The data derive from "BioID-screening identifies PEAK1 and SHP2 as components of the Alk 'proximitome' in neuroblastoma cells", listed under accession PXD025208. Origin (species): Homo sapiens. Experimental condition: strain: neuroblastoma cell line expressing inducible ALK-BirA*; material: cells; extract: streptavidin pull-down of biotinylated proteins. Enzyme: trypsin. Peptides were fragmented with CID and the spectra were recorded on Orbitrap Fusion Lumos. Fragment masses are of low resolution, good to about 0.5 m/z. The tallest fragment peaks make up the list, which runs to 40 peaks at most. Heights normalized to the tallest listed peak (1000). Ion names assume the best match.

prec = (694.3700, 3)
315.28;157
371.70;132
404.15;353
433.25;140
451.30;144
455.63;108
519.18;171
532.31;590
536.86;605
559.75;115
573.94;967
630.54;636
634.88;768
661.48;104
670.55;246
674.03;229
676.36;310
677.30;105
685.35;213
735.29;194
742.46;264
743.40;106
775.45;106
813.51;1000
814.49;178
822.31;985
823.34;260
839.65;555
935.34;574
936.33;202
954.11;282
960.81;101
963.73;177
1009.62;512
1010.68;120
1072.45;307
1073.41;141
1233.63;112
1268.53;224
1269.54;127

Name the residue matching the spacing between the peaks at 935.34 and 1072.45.
Taking the difference yields 137.11, in agreement with histidine (H), residue mass 137.06.

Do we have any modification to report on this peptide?
Yes, the peptide carries a TMTpro tag on the N-terminus.

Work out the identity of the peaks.
404.15 (y(4)+); 519.18 (y(5)+); 735.29 (y(7)+); 822.31 (y(8)+); 935.34 (y(9)+); 1072.45 (y(10)+); 536.86 (y(10)++); 1268.53 (y(12)+); 634.88 (y(12)++); 670.55 (y(13)++); 775.45 (y(15)++); 433.25 (b(1)+); 532.31 (b(2)+); 315.28 (b(3)++); 742.46 (b(4)+); 371.70 (b(4)++); 813.51 (b(5)+); 1009.62 (b(7)+); 573.94 (b(8)++); 630.54 (b(9)++); 674.03 (b(10)++); 839.65 (b(13)++); 954.11 (b(16)++); 661.48 (y(13)-H2O++); 743.40 (b(4)+ M+1); 814.49 (b(5)+ M+1); 823.34 (y(8)+ M+1); 936.33 (y(9)+ M+1); 1010.68 (b(7)+ M+1); 1073.41 (y(10)+ M+1); 1269.54 (y(12)+ M+1)

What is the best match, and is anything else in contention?
[TMTpro]-QVPIAPVHLSSEDGGDR
Certainty: secure, 99%

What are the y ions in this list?
y4, y5, y7, y8, y9, y10, y12, y13 and y15.

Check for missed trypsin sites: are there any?
No.